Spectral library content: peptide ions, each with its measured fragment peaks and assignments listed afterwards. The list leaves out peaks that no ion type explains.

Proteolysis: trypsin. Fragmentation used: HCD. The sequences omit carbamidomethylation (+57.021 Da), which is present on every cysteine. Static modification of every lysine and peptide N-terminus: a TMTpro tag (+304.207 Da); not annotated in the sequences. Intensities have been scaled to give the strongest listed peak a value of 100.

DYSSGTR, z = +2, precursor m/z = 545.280
112.087[8] <R-NH3 immonium> / 136.076[9] <Y immonium>
157.109[2] <y(1)-H2O> / 158.093[17] <y(1)-NH3>
159.077[2] <int GT> / 175.119[36] <y(1)>
246.108[2] <int SGT> / 251.103[2] <int YS>
259.140[7] <y(2)-NH3> / 276.167[3] <y(2)>
305.215[2] <cleaved tag> / 316.162[6] <y(3)-NH3>
333.141[2] <int SSGT> / 333.188[5] <y(3)>
403.194[6] <y(4)-NH3> / 420.219[4] <y(4)>
420.243[20] <b(1)> / 490.226[3] <y(5)-NH3>
507.253[6] <y(5)> / 536.275[4] <precursor-H2O²⁺>
555.310[2] <a(2)> / 583.305[9] <b(2)>
642.342[3] <a(3)> / 652.303[7] <y(6)-H2O>
653.289[5] <y(6)-NH3> / 670.315[100] <y(6)>
729.373[3] <a(4)> / 739.360[3] <b(4)-H2O>
757.370[6] <b(4)> / 796.382[2] <b(5)-H2O>
814.390[9] <b(5)>
Estimated probability: 0.99

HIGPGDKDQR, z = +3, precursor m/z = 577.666
110.072[14] <H immonium> / 112.087[4] <R-NH3 immonium>
157.109[2] <y(1)-H2O> / 158.093[3] <y(1)-NH3>
175.119[17] <y(1)> / 285.167[5] <y(2)-H2O>
286.151[12] <y(2)-NH3> / 303.178[100] <y(2)>
305.214[9] <cleaved tag> / 414.279[14] <a(1)>
425.757[4] <y(4)²⁺> / 442.274[36] <b(1)>
527.363[4] <a(2)> / 548.337[4] <int DK>
555.358[13] <b(2)> / 588.819[5] <y(8)²⁺>
612.379[8] <b(3)> / 645.361[5] <y(9)²⁺>
714.909[12] <b(8)²⁺> / 817.438[3] <int PGDKD>
850.507[6] <y(4)> / 881.481[5] <b(6)>
1119.609[5] <y(7)> / 1159.603[2] <y(8)-NH3>
1176.630[14] <y(8)> / 1272.688[6] <y(9)-NH3>
1289.715[8] <y(9)>
Estimated probability: 0.99

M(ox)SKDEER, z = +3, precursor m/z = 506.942
102.056[7] <E immonium> / 112.087[11] <R-NH3 immonium>
158.093[16] <y(1)-NH3> / 175.119[78] <y(1)>
287.135[6] <y(2)-NH3> / 304.162[76] <y(2)>
305.215[15] <cleaved tag> / 415.194[6] <y(3)-H2O>
433.204[67] <y(3)> / 485.609[100] <precursor-CH4SO³⁺>
490.771[26] <y(5)²⁺> / 534.287[10] <y(6)²⁺>
543.809[6] <b(4)²⁺> / 548.232[6] <y(4)>
663.847[6] <b(6)-H2O²⁺>
Estimated probability: 0.99

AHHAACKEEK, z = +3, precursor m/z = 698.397
110.072[37] <H immonium> / 275.125[13] <int HH>
305.215[53] <cleaved tag> / 348.257[29] <a(1)>
376.252[97] <b(1)> / 451.320[44] <y(1)>
485.316[36] <a(2)> / 513.311[100] <b(2)>
571.357[8] <y(4)²⁺> / 580.363[29] <y(2)>
622.376[37] <a(3)> / 650.370[65] <b(3)>
686.891[29] <y(6)²⁺> / 692.394[8] <precursor-H2O³⁺>
709.405[23] <y(3)> / 721.407[46] <b(4)>
757.414[16] <b(8)²⁺> / 790.939[48] <y(8)²⁺>
792.444[25] <b(5)> / 821.935[20] <b(9)²⁺>
859.469[30] <y(9)²⁺> / 952.471[8] <b(6)>
1372.778[14] <y(6)> / 1443.815[13] <y(7)>
Estimated probability: 0.99